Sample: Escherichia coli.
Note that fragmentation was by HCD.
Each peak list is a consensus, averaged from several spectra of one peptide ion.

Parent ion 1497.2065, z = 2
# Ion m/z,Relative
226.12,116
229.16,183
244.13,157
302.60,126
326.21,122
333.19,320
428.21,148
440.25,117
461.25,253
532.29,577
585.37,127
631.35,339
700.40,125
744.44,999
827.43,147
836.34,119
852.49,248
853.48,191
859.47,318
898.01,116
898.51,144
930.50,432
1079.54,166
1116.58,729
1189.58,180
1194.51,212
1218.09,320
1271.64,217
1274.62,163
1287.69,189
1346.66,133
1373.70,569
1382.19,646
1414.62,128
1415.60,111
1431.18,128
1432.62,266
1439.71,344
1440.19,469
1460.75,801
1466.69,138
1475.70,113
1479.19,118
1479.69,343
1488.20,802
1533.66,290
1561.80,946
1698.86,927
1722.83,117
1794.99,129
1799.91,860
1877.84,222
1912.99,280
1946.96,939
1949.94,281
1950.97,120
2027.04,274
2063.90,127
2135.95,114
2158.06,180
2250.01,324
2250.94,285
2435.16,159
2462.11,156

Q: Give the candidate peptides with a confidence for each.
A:
  DDAGSLGGYMNLTHTSSGLWADIVAQGTR (confident, 99%)

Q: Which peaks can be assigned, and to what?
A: 333.19 y3, 461.25 y4, 532.29 y5, 631.35 y6, 744.44 y7, 836.34 b9, 859.47 y8, 930.50 y9, 1079.54 y20^2+, 1116.58 y10, 1189.58 y22^2+, 1194.51 b12, 1218.09 y23^2+, 1274.62 y24^2+, 1346.66 y26^2+, 1373.70 y13, 1382.19 y27^2+, 1414.62 b14-H2O, 1415.60 b14-NH3, 1431.18 y28-NH3^2+, 1432.62 b14, 1439.71 y28^2+, 1440.19 y28^2+ isotope, 1460.75 y14, 1488.20 prec-H2O^2+, 1533.66 b15, 1561.80 y15, 1698.86 y16, 1799.91 y17, 1877.84 b19, 1912.99 y18, 2027.04 y19, 2063.90 b20, 2158.06 y20, 2435.16 y23, 2462.11 b24

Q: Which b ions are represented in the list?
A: b9, b12, b14, b15, b19, b20 and b24.